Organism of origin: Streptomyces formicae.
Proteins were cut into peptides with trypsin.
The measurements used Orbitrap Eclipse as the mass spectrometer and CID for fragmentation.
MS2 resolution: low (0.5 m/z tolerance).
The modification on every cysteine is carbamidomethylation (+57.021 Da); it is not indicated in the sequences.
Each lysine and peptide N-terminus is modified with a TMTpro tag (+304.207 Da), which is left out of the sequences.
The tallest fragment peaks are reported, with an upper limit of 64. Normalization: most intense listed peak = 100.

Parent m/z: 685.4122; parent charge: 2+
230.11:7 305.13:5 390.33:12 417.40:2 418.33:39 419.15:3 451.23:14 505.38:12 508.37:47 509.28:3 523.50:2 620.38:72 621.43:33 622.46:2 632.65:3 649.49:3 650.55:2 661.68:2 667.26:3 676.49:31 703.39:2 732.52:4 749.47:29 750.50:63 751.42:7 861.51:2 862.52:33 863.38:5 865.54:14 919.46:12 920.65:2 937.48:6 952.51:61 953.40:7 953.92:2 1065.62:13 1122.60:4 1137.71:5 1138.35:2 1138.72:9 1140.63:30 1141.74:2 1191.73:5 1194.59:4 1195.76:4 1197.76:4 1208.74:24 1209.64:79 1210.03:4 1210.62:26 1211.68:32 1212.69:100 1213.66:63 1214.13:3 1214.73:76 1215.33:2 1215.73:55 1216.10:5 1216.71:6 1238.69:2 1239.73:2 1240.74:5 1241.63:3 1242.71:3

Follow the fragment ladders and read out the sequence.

The precursor ion (m/z 685.4122, charge 2+) has a neutral mass of 1368.810 Da.

Here is the y series, read from the C-terminus and starting from water plus a proton (19.018):
y1 451.23: +432.21 = K(+304.21)
y2 508.37: +57.14 = G
y4 750.50: +242.13 = possibly E + L/I, or N + Q (order not shown)
y5 865.54: +115.04 = D
y6 952.51: +86.97 = S
Gap from the last y ion to MH+: 417.31 = L/I with the terminal +304.21

b series, N-terminal end first, starting from the mass of a proton (1.007):
b1 418.33: +417.32 = L/I with the terminal +304.21
b2 505.38: +87.05 = S
b3 620.38: +115.00 = D
b4 749.47: +129.09 = E
b5 862.52: +113.05 = L/I
b6 919.46: +56.94 = G
From the last b ion to the whole peptide (MH+ - H2O): 432.35 = K(+304.21)

Calculated mass 1368.811 Da; matched peptide LSDELGK. Caveat: nothing in these steps tells L from I.

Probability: 0.99
Identified fragments:
m/z 390.33: a1+
m/z 418.33: b1+
m/z 419.15: b1+ M+1
m/z 451.23: y1+
m/z 505.38: b2+
m/z 508.37: y2+
m/z 509.28: y2+ M+1
m/z 620.38: b3+
m/z 676.49: p-H2O++
m/z 732.52: y4-H2O+
m/z 749.47: b4+
m/z 750.50: y4+
m/z 751.42: y4+ M+1
m/z 862.52: b5+
m/z 863.38: b5+ M+1
m/z 865.54: y5+
m/z 919.46: b6+
m/z 920.65: b6+ M+1
m/z 952.51: y6+
m/z 953.40: y6+ M+1